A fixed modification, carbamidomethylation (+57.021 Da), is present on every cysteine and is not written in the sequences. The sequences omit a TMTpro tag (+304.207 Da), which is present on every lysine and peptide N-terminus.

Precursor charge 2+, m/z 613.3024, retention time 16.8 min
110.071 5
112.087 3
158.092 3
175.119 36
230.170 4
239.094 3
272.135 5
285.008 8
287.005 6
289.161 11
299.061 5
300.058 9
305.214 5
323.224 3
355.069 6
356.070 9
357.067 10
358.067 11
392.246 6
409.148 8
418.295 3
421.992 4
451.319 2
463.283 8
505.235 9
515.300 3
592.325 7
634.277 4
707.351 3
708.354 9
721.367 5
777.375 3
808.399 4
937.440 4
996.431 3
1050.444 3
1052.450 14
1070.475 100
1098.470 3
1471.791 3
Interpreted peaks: 175.119: y1, 289.161: y2, 505.235: y4, 634.277: y5, 392.246: b1, 463.283: b2, 592.325: b3, 721.367: b4, 808.399: b5, 937.440: b6, 158.092: y1-NH3, 272.135: y2-NH3, 112.087: Imm-R-NH3, 305.214: cleaved tag
Likeliest peptide: SAEESENR, 99%
Modified residues: only the fixed ones | Formula: C42[13C]7H81N13[15N]2O21 | Calculated mass: 1224.5907 Da | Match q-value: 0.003 | Precursor neutral mass: 1224.590 Da

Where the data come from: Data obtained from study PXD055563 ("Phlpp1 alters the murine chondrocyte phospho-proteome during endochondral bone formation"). Taxonomy: Mus musculus. Sample details: material: chondrocytes; extract: total protein (unenriched); fraction: 03. The digest was prepared with trypsin. The data come from Orbitrap Fusion Lumos.